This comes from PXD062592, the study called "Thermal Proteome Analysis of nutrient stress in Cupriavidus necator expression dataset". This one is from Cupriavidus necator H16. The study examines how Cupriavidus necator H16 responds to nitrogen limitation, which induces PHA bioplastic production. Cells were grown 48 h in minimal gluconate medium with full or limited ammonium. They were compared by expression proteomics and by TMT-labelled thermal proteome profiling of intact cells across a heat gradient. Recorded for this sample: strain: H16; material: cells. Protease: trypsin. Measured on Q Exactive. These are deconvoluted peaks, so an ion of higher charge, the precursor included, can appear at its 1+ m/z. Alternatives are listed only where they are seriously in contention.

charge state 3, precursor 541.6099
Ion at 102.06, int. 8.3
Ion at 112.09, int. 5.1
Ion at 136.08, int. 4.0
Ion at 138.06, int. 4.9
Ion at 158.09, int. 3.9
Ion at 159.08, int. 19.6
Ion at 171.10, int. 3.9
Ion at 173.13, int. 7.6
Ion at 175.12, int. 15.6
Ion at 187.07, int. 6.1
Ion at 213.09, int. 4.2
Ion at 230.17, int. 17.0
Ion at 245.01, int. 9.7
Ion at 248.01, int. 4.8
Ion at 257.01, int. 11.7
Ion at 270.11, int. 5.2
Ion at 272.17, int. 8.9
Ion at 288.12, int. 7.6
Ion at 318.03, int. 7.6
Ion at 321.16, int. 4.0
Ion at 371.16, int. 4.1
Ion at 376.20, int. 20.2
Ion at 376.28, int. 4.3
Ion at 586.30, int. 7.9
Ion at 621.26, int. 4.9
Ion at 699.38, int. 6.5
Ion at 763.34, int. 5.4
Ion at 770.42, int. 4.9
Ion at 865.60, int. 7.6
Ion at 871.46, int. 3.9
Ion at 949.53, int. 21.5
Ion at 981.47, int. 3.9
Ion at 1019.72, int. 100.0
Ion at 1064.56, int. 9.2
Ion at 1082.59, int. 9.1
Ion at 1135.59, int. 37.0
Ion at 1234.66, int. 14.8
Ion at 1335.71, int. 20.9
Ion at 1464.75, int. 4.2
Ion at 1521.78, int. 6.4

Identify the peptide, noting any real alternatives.
1. TGETVADK(tmt)TDSNR: 99%

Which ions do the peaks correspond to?
102.06 imm. E, 112.09 imm. R-17, 158.09 y1-17, 159.08 b2, 175.12 y1, 187.07 int GE, 230.17 intact tag, 270.11 b3-18, 288.12 b3, 371.16 b4-18, 376.20 y3, 949.53 y6, 1064.56 y7, 1135.59 y8, 1234.66 y9, 1335.71 y10, 1464.75 y11, 1521.78 y12

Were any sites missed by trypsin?
1 in total, after K8.

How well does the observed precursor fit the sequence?
Calculation gives m/z 541.6110, hence an error of -1.9 ppm.